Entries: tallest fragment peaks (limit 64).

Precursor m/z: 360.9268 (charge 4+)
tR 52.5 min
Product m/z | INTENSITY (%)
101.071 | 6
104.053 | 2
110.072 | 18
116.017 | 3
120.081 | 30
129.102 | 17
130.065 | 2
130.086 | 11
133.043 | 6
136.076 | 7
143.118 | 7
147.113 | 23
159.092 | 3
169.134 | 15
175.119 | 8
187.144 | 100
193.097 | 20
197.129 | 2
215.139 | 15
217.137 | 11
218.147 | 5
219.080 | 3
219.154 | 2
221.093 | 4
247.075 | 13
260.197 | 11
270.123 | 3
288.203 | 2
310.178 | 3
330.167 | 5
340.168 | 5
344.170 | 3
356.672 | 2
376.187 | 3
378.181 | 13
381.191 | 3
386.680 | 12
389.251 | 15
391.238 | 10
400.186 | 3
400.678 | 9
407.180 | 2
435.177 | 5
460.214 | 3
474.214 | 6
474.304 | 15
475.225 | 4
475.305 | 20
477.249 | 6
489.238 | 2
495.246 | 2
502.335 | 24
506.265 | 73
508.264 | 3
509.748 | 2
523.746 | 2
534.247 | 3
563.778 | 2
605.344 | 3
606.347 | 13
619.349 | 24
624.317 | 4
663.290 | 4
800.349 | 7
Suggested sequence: QWHVEHFVC(cam)AK (99%)
Modified residues: carbamidomethylation on C9
Calculated mass: 1439.6768 Da
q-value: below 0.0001
Precursor neutral mass: 1439.678 Da
Fragment assignments:
120.081 → Imm-F
147.113 → y1
110.072 → Imm-H
129.102 → y1-H2O
378.181 → y3
130.086 → y1-NH3
400.678 → b6-NH3++
800.349 → b6-NH3
477.249 → y4
101.071 → a1
133.043 → Imm-C(cam)
474.214 → b7-NH3++
435.177 → b3-NH3
218.147 → y2
624.317 → y5
663.290 → b5-NH3
381.191 → y6++
376.187 → y9+++
400.186 → b6-H2O++
159.092 → Imm-W
534.247 → b4-NH3
563.778 → y9++
356.672 → parent-NH3++++
495.246 → y8++
523.746 → b8-NH3++

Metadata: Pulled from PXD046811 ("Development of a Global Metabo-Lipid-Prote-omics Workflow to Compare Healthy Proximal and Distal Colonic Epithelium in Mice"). The specimen is from Mus musculus. Sample conditions: genotype: wild type; health: healthy. Protein digestion was performed with trypsin. For these measurements the instrument was Q Exactive HF-X and fragmentation was done by HCD.